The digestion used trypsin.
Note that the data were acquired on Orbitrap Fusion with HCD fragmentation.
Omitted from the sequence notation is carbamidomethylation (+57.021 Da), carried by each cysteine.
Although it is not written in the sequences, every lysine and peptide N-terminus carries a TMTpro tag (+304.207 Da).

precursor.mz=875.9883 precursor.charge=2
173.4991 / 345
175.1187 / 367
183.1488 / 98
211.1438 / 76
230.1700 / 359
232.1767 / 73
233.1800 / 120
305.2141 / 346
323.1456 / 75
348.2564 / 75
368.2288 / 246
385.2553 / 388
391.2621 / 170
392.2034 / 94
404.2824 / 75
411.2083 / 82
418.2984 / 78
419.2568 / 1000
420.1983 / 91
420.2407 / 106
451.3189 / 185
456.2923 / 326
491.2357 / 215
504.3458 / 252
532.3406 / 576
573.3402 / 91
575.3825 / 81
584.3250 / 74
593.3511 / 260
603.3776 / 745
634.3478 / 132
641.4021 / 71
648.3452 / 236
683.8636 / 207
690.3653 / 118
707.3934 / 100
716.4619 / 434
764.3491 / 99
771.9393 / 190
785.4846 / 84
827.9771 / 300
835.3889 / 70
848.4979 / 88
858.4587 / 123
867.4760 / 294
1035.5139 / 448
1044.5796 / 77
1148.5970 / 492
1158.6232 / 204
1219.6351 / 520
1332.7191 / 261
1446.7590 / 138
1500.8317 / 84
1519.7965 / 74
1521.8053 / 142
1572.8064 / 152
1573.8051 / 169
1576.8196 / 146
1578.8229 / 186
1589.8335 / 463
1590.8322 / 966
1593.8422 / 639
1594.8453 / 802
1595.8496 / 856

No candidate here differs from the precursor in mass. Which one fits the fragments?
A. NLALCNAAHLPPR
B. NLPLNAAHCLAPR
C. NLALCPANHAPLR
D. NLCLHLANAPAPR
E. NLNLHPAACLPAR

Answer: C
The b and y ion matches total 9 for A, 7 for B, 17 for C, 5 for D and 7 for E.

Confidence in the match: 99%
What each peak is:
b1	419.26
b3	603.38
b2	532.34
y11	1219.64
y10	1148.60
y9	1035.51
b4	716.46
y3	385.26
y1	175.12
intact tag	305.21
y4	456.29
precursor-NH3^2	867.48
y12	1332.72
y5	593.35
a2	504.35
y3-NH3	368.23
b9^2	648.35
PANHA internal	491.24
b10^2	683.86
b8	1158.62
a1	391.26
b11-NH3	1446.76
y8-NH3	858.46
y6-NH3	690.37
y6	707.39
PL-CO internal	183.15
PANH internal	420.20
a3	575.38
b7	1044.58
PL internal	211.14
ANH internal	323.15